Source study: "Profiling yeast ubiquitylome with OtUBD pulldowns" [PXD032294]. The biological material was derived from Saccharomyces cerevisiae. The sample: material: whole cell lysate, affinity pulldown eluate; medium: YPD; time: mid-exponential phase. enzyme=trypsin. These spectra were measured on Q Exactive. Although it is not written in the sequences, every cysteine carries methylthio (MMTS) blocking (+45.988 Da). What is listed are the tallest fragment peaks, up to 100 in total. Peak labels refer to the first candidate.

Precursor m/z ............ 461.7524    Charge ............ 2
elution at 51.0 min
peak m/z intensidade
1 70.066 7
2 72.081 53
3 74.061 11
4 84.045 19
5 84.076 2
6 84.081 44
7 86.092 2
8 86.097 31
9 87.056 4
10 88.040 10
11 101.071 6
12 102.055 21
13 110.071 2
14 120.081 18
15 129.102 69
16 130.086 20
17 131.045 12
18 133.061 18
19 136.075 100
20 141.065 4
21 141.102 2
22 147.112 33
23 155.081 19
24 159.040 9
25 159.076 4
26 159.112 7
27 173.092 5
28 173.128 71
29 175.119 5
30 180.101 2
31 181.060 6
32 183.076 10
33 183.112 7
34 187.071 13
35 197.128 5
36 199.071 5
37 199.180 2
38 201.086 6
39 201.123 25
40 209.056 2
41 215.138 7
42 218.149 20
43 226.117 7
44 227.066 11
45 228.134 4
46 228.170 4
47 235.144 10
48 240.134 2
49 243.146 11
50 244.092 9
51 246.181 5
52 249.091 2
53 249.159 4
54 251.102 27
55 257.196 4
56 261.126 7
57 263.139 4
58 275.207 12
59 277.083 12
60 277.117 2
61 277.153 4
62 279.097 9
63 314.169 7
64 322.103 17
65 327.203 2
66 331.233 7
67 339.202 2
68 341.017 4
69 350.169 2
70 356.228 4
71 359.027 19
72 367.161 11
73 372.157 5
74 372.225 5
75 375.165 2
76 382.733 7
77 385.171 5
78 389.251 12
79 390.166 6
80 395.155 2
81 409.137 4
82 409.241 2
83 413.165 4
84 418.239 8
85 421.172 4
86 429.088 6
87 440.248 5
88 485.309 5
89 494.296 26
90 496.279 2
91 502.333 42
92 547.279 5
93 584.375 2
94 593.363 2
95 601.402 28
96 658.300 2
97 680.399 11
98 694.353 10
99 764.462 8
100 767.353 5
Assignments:
- immonium V, 72.081
- immonium K-NH3, 84.081
- immonium L/I, 86.097
- immonium N, 87.056
- immonium D, 88.040
- y1-H2O, 129.102
- y1-NH3, 130.086
- a1, 131.045
- immonium Y, 136.075
- y1, 147.112
- b1, 159.040
- y2-H2O, 257.196
- y2, 275.207
- b2, 322.103
- internal VLN, 327.203
- internal LNK, 356.228
- y3-NH3, 372.225
- y6 2+, 382.733
- y3, 389.251
- b3, 421.172
- y4-NH3, 485.309
- y4, 502.333
- y5-NH3, 584.375
- y5, 601.402
- y6, 764.462
Possible peptides:
1. [+43.0058]-DYVLNKK, probability 0.85
Molecular formula: C41H67N11O13
Calculated monoisotopic mass: 921.4920 Da
Mass error: -1.9 ppm
Share of listed intensity explained: 46%
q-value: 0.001
Protein match: Fructose-bisphosphate aldolase (FBA1, P14540)
Species: Saccharomyces cerevisiae